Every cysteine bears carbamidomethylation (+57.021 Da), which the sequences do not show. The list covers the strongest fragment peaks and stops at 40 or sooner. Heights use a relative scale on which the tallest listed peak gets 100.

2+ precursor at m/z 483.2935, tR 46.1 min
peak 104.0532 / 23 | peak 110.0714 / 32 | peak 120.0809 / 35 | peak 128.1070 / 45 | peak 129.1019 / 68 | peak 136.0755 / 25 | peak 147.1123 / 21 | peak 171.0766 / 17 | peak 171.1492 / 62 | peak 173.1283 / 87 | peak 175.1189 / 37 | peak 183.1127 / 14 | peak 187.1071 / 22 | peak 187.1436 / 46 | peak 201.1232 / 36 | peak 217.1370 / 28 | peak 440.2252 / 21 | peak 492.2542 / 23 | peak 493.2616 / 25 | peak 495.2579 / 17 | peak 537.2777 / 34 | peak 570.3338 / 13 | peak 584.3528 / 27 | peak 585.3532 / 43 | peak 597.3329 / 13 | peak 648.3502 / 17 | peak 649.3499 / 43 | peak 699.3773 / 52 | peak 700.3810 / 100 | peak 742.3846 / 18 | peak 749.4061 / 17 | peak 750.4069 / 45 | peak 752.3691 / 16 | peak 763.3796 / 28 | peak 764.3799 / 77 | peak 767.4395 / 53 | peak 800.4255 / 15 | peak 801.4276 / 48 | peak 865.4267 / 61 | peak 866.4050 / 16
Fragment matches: y1+ 147.11, y5+ 597.33, y7+ 767.44, y1-H2O+ 129.10, y7-NH3+ 750.41, a2+ 171.15, H immonium 110.07
Call: VVGIAHLEK
Confidence in the match: fairly high, 90%
Modifications: none
Monoisotopic mass: 964.5706 Da
Precursor error: +1.9 ppm
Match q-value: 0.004
Precursor neutral mass: 964.572 Da

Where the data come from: The peptides result from digestion with trypsin. Fragmented by HCD.